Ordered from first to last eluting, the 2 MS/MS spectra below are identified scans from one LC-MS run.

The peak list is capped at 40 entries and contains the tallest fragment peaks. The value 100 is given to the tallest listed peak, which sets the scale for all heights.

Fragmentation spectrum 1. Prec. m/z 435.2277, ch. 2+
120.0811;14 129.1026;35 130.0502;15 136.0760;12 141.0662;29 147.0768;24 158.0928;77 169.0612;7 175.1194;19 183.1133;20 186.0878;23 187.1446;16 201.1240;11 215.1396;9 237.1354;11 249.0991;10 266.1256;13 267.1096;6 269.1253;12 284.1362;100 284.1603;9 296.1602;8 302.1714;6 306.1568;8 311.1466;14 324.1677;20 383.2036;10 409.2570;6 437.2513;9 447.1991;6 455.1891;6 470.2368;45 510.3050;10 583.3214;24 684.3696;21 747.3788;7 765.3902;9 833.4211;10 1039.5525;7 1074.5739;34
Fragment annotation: y(1) +Q = 147.0768, y(2) +H = 284.1362, y(3) +V = 383.2036, y(4) +S = 470.2368, y(5) +L = 583.3214, y(6) +T = 684.3696, b(2) +NA = 186.0878, y(1)-NH3 = 130.0502, y(2)-H2O = 266.1256, y(2)-NH3 = 267.1096, b(2)-NH3 = 169.0612, b(3)-H2O = 269.1253, a(2) = 158.0928, int. LS-H2O = 183.1133, int. TL-CO = 187.1446, int. LS = 201.1240, int. TL = 215.1396, int. VH = 237.1354, int. TLS-H2O = 284.1603, int. TLS = 302.1714, int. SVH-H2O = 306.1568, int. SVH = 324.1677, int. LSVH = 437.2513
Rank 1: NATLSVHQ (near certain, 99%)
PTMs: none | Theoretical neutral mass: 868.4403 Da | Bonds covered: 6 of 7 | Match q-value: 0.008

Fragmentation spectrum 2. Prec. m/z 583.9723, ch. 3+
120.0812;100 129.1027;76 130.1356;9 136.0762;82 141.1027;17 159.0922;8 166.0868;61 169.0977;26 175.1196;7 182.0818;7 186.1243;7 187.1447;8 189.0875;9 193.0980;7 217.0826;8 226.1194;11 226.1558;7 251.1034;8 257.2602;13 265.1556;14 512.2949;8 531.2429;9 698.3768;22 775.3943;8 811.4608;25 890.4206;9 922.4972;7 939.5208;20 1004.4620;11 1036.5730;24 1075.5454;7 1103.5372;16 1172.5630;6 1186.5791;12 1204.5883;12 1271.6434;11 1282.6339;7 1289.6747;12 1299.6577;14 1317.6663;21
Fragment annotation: y(1) +F = 166.0868, y(2) +V = 265.1556, b(2) +SE = 217.0826, b(5) +KGE = 531.2429, b(9) = 890.4206, b(10) +N = 1004.4620, b(11) +V = 1103.5372, b(12) +T = 1204.5883, b(13) +L = 1317.6663, b(12)-H2O = 1186.5791, b(13)-H2O = 1299.6577, a(2) = 189.0875, a(11) = 1075.5454, a(13) = 1289.6747, imm. F = 120.0812
Rank 1: SEKGESSGKNVTLPAVF (near certain, 99%)
PTMs: none | Theoretical neutral mass: 1748.8945 Da | Bonds covered: 9 of 16 | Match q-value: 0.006 | From protein: Large ribosomal subunit protein uL4 (RPL4, P36578) | Protein positions: 12-28 | Taxon: Homo sapiens

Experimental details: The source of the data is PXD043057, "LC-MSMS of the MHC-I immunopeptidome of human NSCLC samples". The biological source of the sample is Homo sapiens. Data were acquired on peptides that had not been treated with a protease. The mass spectrometer was orbitrap.